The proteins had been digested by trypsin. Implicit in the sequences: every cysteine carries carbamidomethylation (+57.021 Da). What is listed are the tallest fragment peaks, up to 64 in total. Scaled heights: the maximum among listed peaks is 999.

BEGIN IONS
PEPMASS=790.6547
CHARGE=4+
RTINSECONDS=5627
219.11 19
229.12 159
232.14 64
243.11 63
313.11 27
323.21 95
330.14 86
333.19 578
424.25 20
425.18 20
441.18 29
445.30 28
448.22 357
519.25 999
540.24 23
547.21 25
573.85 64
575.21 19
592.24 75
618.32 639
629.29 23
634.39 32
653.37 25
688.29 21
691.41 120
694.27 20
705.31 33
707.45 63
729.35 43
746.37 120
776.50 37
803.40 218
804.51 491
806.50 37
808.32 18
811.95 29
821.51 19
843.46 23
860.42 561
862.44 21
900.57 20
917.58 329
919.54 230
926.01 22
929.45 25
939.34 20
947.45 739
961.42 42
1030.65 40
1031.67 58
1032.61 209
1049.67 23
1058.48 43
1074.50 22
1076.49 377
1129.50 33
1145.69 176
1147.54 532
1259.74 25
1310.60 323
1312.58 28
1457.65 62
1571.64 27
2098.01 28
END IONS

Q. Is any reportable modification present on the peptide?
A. The answer is no.

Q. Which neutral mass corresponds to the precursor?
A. Computed: 3158.590 Da. Method: (m/z − 1.00728) × 4.

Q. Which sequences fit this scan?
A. DLPPKTPLGLLLDNTNFYAESGGQVADTGR (0.99)

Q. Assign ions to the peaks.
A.
- 519.25: y5
- 947.45: y10
- 618.32: y6
- 333.19: y3
- 860.42: y9
- 1147.54: y12
- 1076.49: y11
- 448.22: y4
- 1310.60: y13
- 919.54: b9
- 803.40: y8
- 1032.61: b10
- 1145.69: b11
- 229.12: b2
- 746.37: y7
- 323.21: int(PPK)
- 330.14: int(NTN)
- 232.14: y2
- 243.11: int(GGQ)
- 1457.65: y14
- 1058.48: y11-H2O
- 729.35: y14++
- 929.45: y10-H2O
- 843.46: b16-NH3++
- 424.25: int(PPKT)
- 425.18: int(NFY)